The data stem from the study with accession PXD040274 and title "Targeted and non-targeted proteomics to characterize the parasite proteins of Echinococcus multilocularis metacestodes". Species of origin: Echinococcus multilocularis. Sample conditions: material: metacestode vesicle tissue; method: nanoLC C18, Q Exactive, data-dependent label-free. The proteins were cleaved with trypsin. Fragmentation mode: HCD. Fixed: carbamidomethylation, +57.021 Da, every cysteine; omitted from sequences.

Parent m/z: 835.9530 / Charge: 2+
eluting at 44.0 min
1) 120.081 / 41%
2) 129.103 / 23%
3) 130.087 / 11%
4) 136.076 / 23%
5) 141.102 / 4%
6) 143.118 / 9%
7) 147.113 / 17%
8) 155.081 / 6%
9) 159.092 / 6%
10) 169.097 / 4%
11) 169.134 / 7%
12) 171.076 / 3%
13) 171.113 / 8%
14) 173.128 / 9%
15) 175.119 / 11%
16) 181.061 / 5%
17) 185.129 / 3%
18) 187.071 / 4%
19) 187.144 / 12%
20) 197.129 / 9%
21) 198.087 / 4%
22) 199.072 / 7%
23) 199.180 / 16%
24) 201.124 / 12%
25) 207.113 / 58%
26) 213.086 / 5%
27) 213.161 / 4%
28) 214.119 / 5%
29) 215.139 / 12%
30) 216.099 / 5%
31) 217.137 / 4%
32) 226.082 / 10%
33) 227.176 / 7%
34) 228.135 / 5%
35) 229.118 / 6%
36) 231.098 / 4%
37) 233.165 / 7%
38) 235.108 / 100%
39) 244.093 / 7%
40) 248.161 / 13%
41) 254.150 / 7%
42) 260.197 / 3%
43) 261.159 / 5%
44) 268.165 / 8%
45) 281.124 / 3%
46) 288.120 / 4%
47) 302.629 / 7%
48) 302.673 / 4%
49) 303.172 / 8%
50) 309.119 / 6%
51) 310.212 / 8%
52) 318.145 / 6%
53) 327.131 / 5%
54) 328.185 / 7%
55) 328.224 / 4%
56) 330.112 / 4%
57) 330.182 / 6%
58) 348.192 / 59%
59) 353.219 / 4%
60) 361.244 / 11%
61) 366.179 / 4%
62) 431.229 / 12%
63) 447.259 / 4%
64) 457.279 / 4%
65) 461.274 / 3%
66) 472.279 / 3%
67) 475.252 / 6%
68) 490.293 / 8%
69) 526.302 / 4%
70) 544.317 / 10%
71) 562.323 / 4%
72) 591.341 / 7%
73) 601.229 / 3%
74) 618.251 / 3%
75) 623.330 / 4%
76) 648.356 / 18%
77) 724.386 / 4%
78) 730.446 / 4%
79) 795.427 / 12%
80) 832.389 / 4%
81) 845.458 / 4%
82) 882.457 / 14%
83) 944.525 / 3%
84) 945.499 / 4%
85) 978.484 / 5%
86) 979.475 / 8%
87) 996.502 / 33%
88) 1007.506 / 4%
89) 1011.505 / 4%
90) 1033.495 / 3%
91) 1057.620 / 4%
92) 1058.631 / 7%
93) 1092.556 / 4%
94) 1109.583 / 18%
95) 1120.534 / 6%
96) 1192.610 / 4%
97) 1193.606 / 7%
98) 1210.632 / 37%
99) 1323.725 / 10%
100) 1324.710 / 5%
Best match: SFLITINSFGTELTK - confident, 99%
Modified residues: none; Calculated mass: 1669.8927 Da; Mass error: -0.7 ppm; Explained intensity: 64%; Cleavages seen: 12 of 14
Interpreted peaks: 120.081 F immonium | 129.103 y1-H2O+ | 130.087 y1-NH3+ | 147.113 y1+ | 187.144 internal IT-CO | 197.129 internal IT-H2O | 199.180 internal LI-CO | 207.113 a2+ | 213.086 internal TE-H2O | 215.139 internal IT | 227.176 internal LI | 228.135 internal IN | 231.098 internal TE | 233.165 internal FL-CO | 235.108 b2+ | 248.161 y2+ | 261.159 internal FL | 288.120 internal GTE | 310.212 internal LIT-H2O | 328.224 internal LIT | 330.182 b3-H2O+ | 348.192 b3+ | 361.244 y3+ | 461.274 b4+ | 472.279 y4-H2O+ | 544.317 b5-H2O+ | 562.323 b5+ | 591.341 y5+ | 648.356 y6+ | 795.427 y7+ | 882.457 y8+ | 978.484 y9-H2O+ | 979.475 y9-NH3+ | 996.502 y9+ | 1092.556 y10-NH3+ | 1109.583 y10+ | 1193.606 y11-NH3+ | 1210.632 y11+ | 1323.725 y12+